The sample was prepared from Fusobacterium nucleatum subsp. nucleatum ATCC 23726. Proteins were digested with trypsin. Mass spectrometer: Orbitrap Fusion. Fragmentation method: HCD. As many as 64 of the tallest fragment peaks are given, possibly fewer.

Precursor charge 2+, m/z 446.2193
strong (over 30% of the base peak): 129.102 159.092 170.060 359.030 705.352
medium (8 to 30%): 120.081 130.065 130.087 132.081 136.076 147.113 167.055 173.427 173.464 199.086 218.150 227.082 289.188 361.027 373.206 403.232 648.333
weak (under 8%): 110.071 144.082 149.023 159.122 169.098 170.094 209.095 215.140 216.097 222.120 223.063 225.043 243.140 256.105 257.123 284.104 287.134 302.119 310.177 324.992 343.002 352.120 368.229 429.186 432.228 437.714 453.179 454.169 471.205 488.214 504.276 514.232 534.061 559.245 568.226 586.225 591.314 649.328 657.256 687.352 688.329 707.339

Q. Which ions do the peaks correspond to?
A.
  129.102 y(1)-H2O
  130.087 y(1)-NH3
  147.113 y(1)
  159.092 immonium W
  218.150 y(2)
  257.123 internal NAA
  287.134 internal TNA
  289.188 y(3)
  403.232 y(4)
  437.714 parent-NH3++
  471.205 b(5)-H2O
  504.276 y(5)
  586.225 b(6)-NH3
  591.314 y(6)
  648.333 y(7)
  657.256 b(7)-NH3
  687.352 y(8)-H2O
  688.329 y(8)-NH3
  705.352 y(8)

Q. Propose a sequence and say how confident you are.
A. {"WGGSTNAAK": "firm"}

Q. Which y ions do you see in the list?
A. y1, y2, y3, y4, y5, y6, y7 and y8.

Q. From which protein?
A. Probable cytosol aminopeptidase (pepA, Q8RHT8), residues 419 to 427.